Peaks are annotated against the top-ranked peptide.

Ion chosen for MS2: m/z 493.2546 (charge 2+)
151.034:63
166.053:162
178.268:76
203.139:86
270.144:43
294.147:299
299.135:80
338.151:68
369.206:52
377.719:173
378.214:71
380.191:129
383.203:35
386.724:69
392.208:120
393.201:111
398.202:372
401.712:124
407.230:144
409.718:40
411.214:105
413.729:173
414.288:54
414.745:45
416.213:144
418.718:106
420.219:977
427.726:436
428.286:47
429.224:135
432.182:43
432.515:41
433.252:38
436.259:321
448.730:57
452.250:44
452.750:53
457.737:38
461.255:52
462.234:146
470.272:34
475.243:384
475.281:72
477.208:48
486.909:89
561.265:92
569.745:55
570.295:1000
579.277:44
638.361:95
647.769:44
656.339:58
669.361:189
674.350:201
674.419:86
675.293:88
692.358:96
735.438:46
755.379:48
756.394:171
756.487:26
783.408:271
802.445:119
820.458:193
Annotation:
m/z 166.05: y1 +M[Oxidation]
m/z 294.15: y2 +K
m/z 407.23: y3 +L
m/z 570.30: y4 +Y
m/z 669.36: y5 +V
m/z 756.39: y6 +S
m/z 429.22: y7++ +T
m/z 457.74: y8++ +G
m/z 416.21: b5
m/z 579.28: b6 +Y
m/z 692.36: b7 +L
m/z 820.46: b8 +K
m/z 420.22: y7-H2O++
m/z 448.73: y8-H2O++
m/z 299.14: b4-H2O
m/z 398.20: b5-H2O
m/z 561.27: b6-H2O
m/z 674.35: b7-H2O
m/z 802.45: b8-H2O
m/z 461.26: precursor-CH4SO++
Putative IDs:
  AGTSVYLKM[Oxidation] - 99%
Calculated mass: 984.4950 Da
Error: -0.4 ppm
Explained intensity: 51%
Bonds covered: 8 of 8
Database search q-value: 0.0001
Protein: L-serine dehydratase/L-threonine deaminase (SDS, P20132)
Residues: 23-31
Organism: Homo sapiens
Observed mass: 984.495 Da

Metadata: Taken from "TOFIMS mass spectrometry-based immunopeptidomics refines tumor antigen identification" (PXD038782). The sample was prepared from Homo sapiens. HLA class I and II immunoaffinity purification (W6/32, Tü39, L243); peptides analysed in technical replicates on nanoElute-timsTOF Pro in PASEF mode with CID, or on Ultimate 3000-Orbitrap Fusion Lumos with CID/HCD, 90 min gradient. The sample: extract: HLA ligand immunoaffinity purification; method: Orbitrap Fusion Lumos DDA. These are peptides measured without any protease digest. Peptide fragmentation: CID.